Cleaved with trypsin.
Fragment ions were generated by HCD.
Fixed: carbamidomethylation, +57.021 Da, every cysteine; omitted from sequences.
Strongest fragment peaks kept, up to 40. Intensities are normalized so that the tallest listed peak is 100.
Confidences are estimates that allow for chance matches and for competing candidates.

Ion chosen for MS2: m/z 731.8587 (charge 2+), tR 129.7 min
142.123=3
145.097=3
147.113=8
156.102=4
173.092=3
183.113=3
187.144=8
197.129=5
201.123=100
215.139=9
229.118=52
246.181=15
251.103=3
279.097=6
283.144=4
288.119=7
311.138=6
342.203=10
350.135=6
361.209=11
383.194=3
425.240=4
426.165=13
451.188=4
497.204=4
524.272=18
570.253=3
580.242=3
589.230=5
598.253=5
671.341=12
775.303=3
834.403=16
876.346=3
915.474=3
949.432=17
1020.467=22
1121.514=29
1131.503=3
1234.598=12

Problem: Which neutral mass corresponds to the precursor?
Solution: First m/z − 1.00728, then × 2: 1461.703 Da.

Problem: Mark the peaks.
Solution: internal-TA-CO 145.10, y1 147.11, internal-TA 173.09, internal-LT-CO 187.14, internal-LT-H2O 197.13, a2 201.12, internal-LT 215.14, b2 229.12, y2 246.18, internal-DY-CO 251.10, internal-DY 279.10, internal-YF-CO 283.14, internal-TAD 288.12, internal-YF 311.14, b3 342.20, internal-ADY 350.14, y3 361.21, b4-H2O 425.24, internal-DYF 426.17, internal-ADYF 497.20, y4 524.27, internal-DYFY 589.23, y5 671.34, y6 834.40, y7 949.43, y8 1020.47, y9 1121.51, y10 1234.60

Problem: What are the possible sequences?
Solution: DILTADYFYDVK (0.99)